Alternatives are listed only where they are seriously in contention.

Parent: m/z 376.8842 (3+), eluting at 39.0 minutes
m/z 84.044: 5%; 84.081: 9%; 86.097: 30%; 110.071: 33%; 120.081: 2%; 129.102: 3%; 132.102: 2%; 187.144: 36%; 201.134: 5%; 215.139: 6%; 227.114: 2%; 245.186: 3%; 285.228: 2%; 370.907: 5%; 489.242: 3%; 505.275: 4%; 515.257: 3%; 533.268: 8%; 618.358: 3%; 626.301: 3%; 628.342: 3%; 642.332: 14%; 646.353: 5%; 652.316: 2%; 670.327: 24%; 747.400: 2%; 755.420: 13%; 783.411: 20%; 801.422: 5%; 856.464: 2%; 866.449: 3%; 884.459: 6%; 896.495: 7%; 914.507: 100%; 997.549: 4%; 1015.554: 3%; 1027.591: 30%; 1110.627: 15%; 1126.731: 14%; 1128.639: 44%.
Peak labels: 132.102 is y1 +I, 245.186 is y2 +L, 914.507 is y8, 1027.591 is y9 +L, 215.139 is b2 +TL, 646.353 is b6, 747.400 is b7 +T, 884.459 is b8 +H, 997.549 is b9 +L, 896.495 is y8-H2O, 628.342 is b6-H2O, 866.449 is b8-H2O, 187.144 is a2, 618.358 is a6, 856.464 is a8, 1128.639 is prec, 86.097 is imm(L/I), 110.071 is imm(H)
Peptide call: TLSRSTTHLI, high
PTMs: none
Chemical formula: C48H85N15O16
Calculated mass: 1127.6299 Da
Mass error: +0.8 ppm
Intensity explained: 66%
Bonds covered: 6 of 9
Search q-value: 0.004
From protein: Protein ECT2 (ECT2, Q9H8V3)
Taxon: Homo sapiens
Precursor neutral mass: 1127.631 Da

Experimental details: The analysed material came from Homo sapiens. Experimental condition: run type: fraction series; strain: SK-N-MC expressing HLA-A*02:01; material: cells; health: Ewing sarcoma; treatment: untreated; extract: HLA class I peptides (bb7.2 immunoprecipitation); fraction: 7. Sample preparation did not include digestion with a protease. Run on Orbitrap Fusion.